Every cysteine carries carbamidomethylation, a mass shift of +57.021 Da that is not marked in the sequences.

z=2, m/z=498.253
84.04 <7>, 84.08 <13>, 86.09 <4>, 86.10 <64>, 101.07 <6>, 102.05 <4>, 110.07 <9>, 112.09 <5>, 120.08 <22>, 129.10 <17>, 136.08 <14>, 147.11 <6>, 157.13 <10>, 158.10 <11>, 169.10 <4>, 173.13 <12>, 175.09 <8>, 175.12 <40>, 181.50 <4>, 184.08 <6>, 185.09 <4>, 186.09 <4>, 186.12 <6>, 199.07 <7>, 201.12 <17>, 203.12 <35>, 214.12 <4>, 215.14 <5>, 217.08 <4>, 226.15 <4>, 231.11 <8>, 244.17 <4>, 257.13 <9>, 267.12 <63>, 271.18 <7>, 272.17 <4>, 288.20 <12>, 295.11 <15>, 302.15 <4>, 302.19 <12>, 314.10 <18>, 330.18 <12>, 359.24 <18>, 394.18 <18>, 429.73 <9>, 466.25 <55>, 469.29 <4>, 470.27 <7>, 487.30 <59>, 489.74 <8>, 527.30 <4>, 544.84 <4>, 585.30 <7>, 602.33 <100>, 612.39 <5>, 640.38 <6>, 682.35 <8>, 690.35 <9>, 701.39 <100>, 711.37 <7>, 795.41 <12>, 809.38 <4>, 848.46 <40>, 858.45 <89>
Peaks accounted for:
mz,ion
175.12,y1+ +R
288.20,y2+ +I
359.24,y3+ +A
487.30,y4+ +Q
602.33,y5+ +D
701.39,y6+ +V
848.46,y7+ +F
295.11,b2+ +M[Oxidation]F
394.18,b3+ +V
158.10,y1-NH3+
271.18,y2-NH3+
470.27,y4-NH3+
585.30,y5-NH3+
231.11,b2-CH4SO+
330.18,b3-CH4SO+
267.12,a2+
466.25,p-CH4SO++
489.74,p-NH3++
84.04,imm(Q-NH3)
86.10,imm(L/I)
101.07,imm(Q)
112.09,imm(R-NH3)
120.08,imm(F)
Suggested sequence: M[Oxidation]FVDQAIR
Conf.: 99%
Elemental formula: C43H70N12O13S; Explained intensity: 62%; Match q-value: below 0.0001; Protein match: 40S ribosomal protein S3 (RPS3, S8EZS1); Location: 188-195; Organism: Toxoplasma gondii; Precursor neutral mass: 994.491 Da; Residues the ladder does not order: none

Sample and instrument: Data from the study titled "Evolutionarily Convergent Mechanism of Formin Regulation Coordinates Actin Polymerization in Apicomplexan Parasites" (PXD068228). Material from Toxoplasma gondii ME49 was analysed. Sample details: strain: ME49; extract: in-gel tryptic digest. Proteins were subjected to digestion with trypsin. Instrument of acquisition: Orbitrap Eclipse.